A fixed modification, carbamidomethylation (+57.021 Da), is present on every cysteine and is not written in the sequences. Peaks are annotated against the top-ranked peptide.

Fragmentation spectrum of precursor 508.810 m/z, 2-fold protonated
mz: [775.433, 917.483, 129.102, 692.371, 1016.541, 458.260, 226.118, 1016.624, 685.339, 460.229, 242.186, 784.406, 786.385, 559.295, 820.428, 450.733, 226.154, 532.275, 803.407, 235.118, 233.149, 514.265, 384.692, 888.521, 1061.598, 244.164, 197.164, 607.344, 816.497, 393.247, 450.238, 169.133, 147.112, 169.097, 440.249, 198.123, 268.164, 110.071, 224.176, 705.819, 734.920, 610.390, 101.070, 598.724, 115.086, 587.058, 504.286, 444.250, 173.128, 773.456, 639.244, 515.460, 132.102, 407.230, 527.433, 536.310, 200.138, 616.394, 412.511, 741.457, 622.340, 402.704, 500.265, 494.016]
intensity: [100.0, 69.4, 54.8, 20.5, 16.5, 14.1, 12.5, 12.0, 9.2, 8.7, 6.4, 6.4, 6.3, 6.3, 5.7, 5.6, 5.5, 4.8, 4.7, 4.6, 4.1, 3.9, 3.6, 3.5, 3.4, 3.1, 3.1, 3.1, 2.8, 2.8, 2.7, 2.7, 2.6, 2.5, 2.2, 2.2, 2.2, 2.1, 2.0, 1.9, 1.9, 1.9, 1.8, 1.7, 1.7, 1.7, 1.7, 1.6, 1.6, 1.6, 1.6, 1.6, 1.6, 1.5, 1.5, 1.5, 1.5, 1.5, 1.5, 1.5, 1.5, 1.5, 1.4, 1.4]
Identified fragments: 129.102 y1-18, 147.112 y1, 224.176 b2-18, 226.154 y2-18, 242.186 b2, 244.164 y2, 268.164 int. PAV, 393.247 b4-17, 407.230 y3, 532.275 int. PAVTY, 607.344 y5, 610.390 b6, 773.456 b7, 775.433 y7, 888.521 y8
Potential peptides:
- KIPAVTYPK	0.99
Mods: none; Molecular formula: C49H81N11O12; Share of listed intensity explained: 42%; Bonds covered: 6 of 8; Organism: Homo sapiens

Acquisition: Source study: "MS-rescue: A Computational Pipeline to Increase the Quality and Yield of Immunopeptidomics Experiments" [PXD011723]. Organism(s): Homo sapiens. Detergent lysis, W6/32 anti-HLA class I immunoprecipitation, acid elution, reversed-phase prefractionation pooled into two fractions (odd/even), nano-UPLC-MS/MS on Orbitrap Fusion Lumos, unspecific cleavage, label-free. Peptides analyzed as is, no protease digest. The instrument in this experiment was Orbitrap Fusion Lumos.